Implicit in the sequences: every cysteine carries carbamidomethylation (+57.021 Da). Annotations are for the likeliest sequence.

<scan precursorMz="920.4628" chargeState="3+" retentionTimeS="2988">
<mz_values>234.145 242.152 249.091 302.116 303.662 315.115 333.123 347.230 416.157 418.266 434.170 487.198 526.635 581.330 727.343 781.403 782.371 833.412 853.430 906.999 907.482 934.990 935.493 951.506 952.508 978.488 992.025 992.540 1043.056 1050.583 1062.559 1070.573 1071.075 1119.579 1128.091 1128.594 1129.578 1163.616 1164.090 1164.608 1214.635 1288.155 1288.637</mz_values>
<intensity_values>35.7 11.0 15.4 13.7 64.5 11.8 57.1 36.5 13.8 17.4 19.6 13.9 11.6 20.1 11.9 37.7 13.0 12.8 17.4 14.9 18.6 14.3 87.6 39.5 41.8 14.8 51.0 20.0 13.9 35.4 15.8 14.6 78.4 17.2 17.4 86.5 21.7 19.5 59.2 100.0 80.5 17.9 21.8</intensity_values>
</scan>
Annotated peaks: 234.145 (y2), 347.230 (y3), 418.266 (y4), 581.330 (y5), 781.403 (y7), 951.506 (y9), 1050.583 (y10), 935.493 (y18^2+), 992.025 (y19^2+), 1071.075 (y21^2+), 1128.091 (y22^2+), 1163.616 (y23^2+), 333.123 (b3), 434.170 (b4), 1062.559 (y21-17^2+), 1119.579 (y22-17^2+), 315.115 (b3-18), 416.157 (b4-18), 487.198 (b5-18), 242.152 (GIA internal), 249.091 (M[Oxidation]T internal), 952.508 (y9 isotope)
Interpretation: NAM[Oxidation]TANGTLASGN[Deamidated]RYAVVGIAEYALSK
ID confidence: 70%
Other possibilities: NAM[Oxidation]TAN[Deamidated]GTLASGNRYAVVGIAEYALSK (prob. 20%)
Protein: Porin (VL15_21575, A0A0J5WPH5)
Residues: 309-335
Measured neutral mass: 2758.367 Da

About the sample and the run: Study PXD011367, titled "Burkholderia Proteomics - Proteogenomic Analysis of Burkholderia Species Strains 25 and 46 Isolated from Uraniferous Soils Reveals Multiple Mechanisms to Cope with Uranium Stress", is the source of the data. Organism: Burkholderia sp. H5.7(2011). Recorded for this sample: strain: SRS-46; genome: SAMN08567954; material: cells; treatment: uranyl nitrate; dose: 1000 µM uranium; time: 1 day; medium: 4 M medium with 0.04% yeast extract. Protease for the digest: trypsin. The spectra were recorded on Q Exactive.